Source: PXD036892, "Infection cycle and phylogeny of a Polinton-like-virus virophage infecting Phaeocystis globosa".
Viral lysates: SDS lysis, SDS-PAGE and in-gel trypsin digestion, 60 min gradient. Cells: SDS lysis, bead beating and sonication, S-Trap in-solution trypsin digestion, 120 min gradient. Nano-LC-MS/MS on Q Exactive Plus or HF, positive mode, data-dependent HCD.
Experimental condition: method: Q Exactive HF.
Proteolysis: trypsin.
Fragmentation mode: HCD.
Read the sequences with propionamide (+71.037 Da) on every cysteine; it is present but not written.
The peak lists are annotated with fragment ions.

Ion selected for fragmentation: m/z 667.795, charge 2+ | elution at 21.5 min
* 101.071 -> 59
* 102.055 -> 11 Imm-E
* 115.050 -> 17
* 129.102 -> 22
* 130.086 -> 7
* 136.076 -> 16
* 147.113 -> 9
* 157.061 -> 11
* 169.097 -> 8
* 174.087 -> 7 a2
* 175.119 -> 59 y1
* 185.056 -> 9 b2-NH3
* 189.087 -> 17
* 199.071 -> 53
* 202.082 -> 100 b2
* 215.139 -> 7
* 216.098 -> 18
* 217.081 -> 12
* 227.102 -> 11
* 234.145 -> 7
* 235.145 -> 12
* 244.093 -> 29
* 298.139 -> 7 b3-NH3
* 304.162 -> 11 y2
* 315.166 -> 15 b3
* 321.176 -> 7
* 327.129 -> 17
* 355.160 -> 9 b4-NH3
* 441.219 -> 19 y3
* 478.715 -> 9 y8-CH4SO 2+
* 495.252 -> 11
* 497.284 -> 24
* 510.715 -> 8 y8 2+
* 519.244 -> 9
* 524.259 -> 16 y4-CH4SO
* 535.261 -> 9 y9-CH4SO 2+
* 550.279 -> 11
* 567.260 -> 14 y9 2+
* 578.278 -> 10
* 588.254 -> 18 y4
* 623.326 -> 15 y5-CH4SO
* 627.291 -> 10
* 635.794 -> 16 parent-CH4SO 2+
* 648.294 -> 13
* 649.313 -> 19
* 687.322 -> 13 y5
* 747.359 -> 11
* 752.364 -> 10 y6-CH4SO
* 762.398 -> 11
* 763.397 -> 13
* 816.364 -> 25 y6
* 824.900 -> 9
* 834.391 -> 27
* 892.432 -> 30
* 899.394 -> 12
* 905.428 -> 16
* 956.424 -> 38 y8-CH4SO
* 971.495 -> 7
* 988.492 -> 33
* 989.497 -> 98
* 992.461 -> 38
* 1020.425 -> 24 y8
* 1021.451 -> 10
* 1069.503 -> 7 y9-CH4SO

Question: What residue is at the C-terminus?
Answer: Arginine [R].

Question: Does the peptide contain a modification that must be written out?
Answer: Yes. Present: oxidation on M5 and oxidation on M8.

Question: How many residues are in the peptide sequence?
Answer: Length: 11 residues.

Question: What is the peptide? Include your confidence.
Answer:
  SNLGM[Oxidation]EVM[Oxidation]HER: 99%

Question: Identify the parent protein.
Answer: Photosystem II protein D1 (psbA, G9FI60, Phaeocystis antarctica), residues 324 to 334 (other genes whose proteins hold it: 1).